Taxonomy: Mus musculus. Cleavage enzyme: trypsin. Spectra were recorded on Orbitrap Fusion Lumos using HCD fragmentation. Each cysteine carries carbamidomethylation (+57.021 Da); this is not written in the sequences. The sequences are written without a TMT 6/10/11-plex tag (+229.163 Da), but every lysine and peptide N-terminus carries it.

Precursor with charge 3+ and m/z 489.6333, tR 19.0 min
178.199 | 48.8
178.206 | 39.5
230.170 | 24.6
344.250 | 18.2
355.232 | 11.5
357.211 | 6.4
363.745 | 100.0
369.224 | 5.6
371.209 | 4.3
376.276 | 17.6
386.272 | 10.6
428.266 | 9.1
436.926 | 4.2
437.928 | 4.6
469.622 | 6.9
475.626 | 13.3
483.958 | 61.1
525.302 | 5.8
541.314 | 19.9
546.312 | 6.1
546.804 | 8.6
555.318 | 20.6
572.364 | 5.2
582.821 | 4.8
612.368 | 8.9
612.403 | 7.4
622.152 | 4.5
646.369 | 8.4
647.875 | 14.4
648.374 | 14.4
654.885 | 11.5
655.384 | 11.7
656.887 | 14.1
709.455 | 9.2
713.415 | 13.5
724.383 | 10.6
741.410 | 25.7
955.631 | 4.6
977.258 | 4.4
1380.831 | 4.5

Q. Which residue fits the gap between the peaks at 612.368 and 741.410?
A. A gap of 129.042 fits glutamate (E), residue mass 129.043.

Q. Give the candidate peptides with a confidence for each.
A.
#1 RPEEPPRK [95%]

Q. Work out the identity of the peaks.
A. 376.276 [y1] | 363.745 [y4(2+)] | 428.266 [y5(2+)] | 541.314 [y7(2+)] | 386.272 [b1] | 612.368 [b3] | 741.410 [b4] | 371.209 [b4(2+)] | 546.312 [b7(2+)] | 612.403 [y3-NH3] | 709.455 [y4-NH3] | 355.232 [y4-NH3(2+)] | 724.383 [b4-NH3] | 713.415 [a4] | 483.958 [parent-NH3(3+)] | 230.170 [cleaved tag]

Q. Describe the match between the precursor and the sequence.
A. That is an error of +0.7 ppm, since the calculated m/z is 489.6330.

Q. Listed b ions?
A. b1, b3, b4 and b7.

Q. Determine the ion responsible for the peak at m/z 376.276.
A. The peak at m/z 376.276 comes from y1, that is, the last residue (K), charge 1+.

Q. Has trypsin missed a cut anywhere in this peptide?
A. 1, after R7.